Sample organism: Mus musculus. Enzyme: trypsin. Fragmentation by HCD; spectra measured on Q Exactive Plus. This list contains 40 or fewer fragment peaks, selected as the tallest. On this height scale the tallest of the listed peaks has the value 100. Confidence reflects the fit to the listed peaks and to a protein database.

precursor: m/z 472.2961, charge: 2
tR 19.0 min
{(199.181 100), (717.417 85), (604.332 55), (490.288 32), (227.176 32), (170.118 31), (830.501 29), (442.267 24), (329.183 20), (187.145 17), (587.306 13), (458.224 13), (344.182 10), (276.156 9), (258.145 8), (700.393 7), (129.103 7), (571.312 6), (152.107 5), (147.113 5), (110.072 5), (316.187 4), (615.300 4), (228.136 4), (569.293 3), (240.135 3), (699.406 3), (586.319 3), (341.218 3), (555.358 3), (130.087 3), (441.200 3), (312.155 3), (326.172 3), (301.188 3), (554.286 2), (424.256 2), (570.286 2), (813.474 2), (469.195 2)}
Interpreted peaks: y1 (147.113) | y2 (276.156) | y3 (490.288) | y4 (604.332) | y5 (717.417) | y6 (830.501) | b2 (227.176) | y1-H2O (129.103) | y1-NH3 (130.087) | y2-H2O (258.145) | y4-H2O (586.319) | y4-NH3 (587.306) | y5-H2O (699.406) | y5-NH3 (700.393) | y6-NH3 (813.474) | a2 (199.181) | internal IN (228.136) | internal NK(+86.04)-CO (301.188) | internal K(+86.04)E-CO (316.187) | internal K(+86.04)E-H2O (326.172) | internal NK(+86.04) (329.183) | internal LIN (341.218) | internal K(+86.04)E (344.182) | internal INK(+86.04) (442.267) | internal NK(+86.04)E (458.224) | internal INK(+86.04)E (571.312)
First choice: LLINK(+86.04)EK (strong, 90%)
Modified residues: hydroxyisobutyrylation on K5
Molecular formula: C43H78N10O13
Calculated monoisotopic mass: 942.5750 Da
Precursor error: +2.8 ppm
Backbone bonds with an ion: 6 of 6
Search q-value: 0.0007
Species: Mus musculus
Observed mass: 942.578 Da
Residues whose order the peaks leave open: none